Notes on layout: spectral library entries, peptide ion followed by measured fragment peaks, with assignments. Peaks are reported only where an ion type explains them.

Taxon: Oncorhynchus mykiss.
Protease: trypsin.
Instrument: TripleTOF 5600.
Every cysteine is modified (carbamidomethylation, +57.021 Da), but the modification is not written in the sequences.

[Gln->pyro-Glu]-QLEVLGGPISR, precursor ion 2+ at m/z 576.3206
225.123	9	b2
327.205	1	internal VLGG
354.165	30	b3
425.240	16	a4
453.232	18	b4
472.287	4	y4
529.304	16	y5
568.318	3	y6-H2O
569.299	3	y6-NH3
586.330	100	y6
623.338	3	b6
699.412	46	y7
Match confidence: very likely, 90%

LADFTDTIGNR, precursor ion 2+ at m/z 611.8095
272.134	5	y2-NH3
300.153	22	b3
346.187	17	y3
447.223	5	b4
459.266	16	y4
560.318	36	y5
675.345	60	y6
759.372	5	y7-NH3
776.387	98	y7
923.462	99	y8
1020.466	7	y9-H2O
1038.485	100	y9
1091.514	6	y10-H2O
1109.533	30	y10
Match confidence: near certain, 99%

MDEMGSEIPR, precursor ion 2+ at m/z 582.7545
217.081	2	internal SE
219.078	7	a2
227.068	2	internal DE-H2O
245.076	11	internal DE
247.075	28	b2
255.150	6	y2-NH3
272.172	22	y2
348.120	2	a3
358.109	4	b3-H2O
376.118	36	b3
385.254	14	y3
507.154	3	b4
514.293	8	y4
601.330	13	y5
640.345	3	y6-H2O
658.349	100	y6
780.264	2	b7
789.392	60	y7
900.432	7	y8-H2O
901.403	3	y8-NH3
918.437	42	y8
1015.458	4	y9-H2O
1033.458	59	y9
Match confidence: near certain, 99%